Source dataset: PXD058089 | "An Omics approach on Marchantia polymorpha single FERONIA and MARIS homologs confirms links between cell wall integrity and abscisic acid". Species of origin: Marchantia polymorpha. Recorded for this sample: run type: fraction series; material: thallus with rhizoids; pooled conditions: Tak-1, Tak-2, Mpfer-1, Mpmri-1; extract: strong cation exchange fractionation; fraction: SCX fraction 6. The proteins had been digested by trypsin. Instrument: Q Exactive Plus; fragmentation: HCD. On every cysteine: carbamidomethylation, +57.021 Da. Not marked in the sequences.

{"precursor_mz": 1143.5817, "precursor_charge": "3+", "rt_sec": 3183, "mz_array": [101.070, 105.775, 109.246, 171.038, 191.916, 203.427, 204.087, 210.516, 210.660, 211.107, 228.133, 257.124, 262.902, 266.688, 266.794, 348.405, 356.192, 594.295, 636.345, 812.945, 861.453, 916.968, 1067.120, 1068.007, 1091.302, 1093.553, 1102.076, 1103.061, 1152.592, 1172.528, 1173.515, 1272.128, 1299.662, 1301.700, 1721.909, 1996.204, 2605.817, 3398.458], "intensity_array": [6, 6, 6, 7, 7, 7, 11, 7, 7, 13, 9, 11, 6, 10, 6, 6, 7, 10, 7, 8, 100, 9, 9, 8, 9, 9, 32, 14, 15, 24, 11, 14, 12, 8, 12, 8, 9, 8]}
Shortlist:
#1 VQQQQQQQQTPQQQPPSVHQQQLIYQQR with an M+1 precursor	0.90
Theoretical neutral mass: 3426.7141 Da; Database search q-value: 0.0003; Taxon: Marchantia polymorpha
Fragment assignments: imm. Q at 101.070; b2-NH3 at 211.107; b2 at 228.133; QQ internal at 257.124; b3 at 356.192; y4 at 594.295; y14^2 at 861.453; y15-NH3^2 at 916.968; y18-NH3^2 at 1093.553; y18^2 at 1102.076; y19^2 at 1152.592; y21-NH3^2 at 1272.128; y14 at 1721.909